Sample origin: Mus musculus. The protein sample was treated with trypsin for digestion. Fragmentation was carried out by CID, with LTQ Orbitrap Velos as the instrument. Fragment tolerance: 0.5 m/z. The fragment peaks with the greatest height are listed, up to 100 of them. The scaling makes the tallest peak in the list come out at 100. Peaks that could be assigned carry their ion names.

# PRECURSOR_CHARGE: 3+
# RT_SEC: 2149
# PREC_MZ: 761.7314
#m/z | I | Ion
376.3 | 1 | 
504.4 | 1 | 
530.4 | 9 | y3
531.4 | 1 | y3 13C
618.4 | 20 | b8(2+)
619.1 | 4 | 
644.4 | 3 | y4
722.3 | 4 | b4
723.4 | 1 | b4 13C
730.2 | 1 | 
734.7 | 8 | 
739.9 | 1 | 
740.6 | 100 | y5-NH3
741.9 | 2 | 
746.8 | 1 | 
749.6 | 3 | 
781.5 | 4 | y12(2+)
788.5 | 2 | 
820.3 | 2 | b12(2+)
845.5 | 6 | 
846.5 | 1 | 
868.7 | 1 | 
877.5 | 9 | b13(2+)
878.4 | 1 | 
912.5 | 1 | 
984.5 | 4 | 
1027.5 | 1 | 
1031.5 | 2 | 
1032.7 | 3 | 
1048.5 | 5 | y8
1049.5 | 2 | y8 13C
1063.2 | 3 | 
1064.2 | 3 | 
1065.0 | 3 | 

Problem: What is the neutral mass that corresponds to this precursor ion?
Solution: It is 2282.172 Da, since (m/z − 1.00728) × 3 gives that value.

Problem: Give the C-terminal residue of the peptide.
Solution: Lysine, written K.

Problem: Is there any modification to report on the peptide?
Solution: Yes, record a TMT 6/10/11-plex tag on the N-terminus, oxidation on M9 and a TMT 6/10/11-plex tag on K16.

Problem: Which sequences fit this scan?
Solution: (tmt)-TEFDREIDM(ox)GSLNPGK(tmt), 0.99

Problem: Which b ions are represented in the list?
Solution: b4, b8, b12 and b13.

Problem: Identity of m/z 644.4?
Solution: That's y4 at m/z 644.4, in other words the last 4 residues (NPGK), charge 1+.